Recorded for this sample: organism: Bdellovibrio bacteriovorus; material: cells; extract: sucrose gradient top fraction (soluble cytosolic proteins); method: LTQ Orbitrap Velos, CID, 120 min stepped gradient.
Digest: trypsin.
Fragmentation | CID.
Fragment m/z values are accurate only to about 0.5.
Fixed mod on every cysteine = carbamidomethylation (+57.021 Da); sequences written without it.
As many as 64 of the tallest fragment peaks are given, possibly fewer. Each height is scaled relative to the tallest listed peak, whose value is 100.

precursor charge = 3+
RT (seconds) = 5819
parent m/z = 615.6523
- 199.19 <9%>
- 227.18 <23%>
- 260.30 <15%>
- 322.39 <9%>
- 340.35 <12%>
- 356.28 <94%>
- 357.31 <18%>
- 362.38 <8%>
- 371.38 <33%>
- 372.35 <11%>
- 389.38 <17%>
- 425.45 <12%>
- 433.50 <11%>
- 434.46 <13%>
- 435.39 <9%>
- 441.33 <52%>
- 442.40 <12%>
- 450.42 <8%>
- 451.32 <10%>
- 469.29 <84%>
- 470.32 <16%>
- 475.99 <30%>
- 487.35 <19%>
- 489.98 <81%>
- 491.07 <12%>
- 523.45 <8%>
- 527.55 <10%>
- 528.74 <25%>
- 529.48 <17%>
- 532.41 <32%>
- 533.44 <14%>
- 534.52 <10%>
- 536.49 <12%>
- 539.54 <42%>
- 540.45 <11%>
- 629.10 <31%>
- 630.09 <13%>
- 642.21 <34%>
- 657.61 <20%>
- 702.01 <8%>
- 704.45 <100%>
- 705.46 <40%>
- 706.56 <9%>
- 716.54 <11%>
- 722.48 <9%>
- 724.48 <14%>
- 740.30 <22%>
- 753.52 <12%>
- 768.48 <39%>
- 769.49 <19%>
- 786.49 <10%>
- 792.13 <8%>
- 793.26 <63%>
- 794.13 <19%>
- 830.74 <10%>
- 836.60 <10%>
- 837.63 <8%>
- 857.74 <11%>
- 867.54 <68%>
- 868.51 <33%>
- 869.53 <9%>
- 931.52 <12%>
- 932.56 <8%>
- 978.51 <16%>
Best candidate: MEHKIEPLYDGPLFR [99%]
Modifications: none | Formula: C85H129N21O23S | Precursor mass error: +3.2 ppm | Intensity explained: 45% | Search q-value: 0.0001 | Stretches of unproven order: K4-E6, P12-L13, F14-R15
Identified fragments: 322.39 is y2, 532.41 is y4, 704.45 is y6, 867.54 is y7, 434.46 is y7^2, 539.54 is y9^2, 724.48 is y12^2, 793.26 is y13^2, 857.74 is y14^2, 768.48 is b6, 433.50 is b7^2, 978.51 is b8, 489.98 is b8^2, 629.10 is b10^2, 657.61 is b11^2, 533.44 is y4 M+1, 705.46 is y6 M+1, 769.49 is b6 M+1, 868.51 is y7 M+1